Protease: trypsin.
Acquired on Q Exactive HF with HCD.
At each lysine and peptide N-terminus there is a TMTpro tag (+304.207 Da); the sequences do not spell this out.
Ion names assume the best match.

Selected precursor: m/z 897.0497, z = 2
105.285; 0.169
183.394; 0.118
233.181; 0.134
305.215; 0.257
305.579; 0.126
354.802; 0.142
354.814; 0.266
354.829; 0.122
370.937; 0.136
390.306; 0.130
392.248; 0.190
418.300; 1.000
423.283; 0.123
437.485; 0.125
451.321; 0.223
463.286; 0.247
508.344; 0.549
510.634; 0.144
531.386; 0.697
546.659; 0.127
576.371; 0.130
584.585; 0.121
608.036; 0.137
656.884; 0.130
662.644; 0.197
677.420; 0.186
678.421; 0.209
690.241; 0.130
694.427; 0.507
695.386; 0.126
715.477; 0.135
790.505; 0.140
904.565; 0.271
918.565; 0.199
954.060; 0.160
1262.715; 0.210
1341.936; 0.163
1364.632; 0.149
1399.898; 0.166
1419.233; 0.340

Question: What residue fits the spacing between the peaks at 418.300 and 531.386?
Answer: They sit 113.086 apart, and that matches leucine or isoleucine (L/I) (residue mass 113.084).

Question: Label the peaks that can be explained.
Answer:
y1	451.321
y2	508.344
y3	694.427
y5	904.565
y9	1262.715
b1	418.300
b2	531.386
b4	715.477
a1	390.306
tag ion	305.215

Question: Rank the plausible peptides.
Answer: LLPSSSPLWGK (99%)

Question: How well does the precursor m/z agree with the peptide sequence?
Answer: The computed m/z is 897.0445; the error is therefore +5.8 ppm.

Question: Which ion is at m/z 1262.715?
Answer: At m/z 1262.715 the ion is y9, which denotes the last 9 residues (PSSSPLWGK), charge 1+.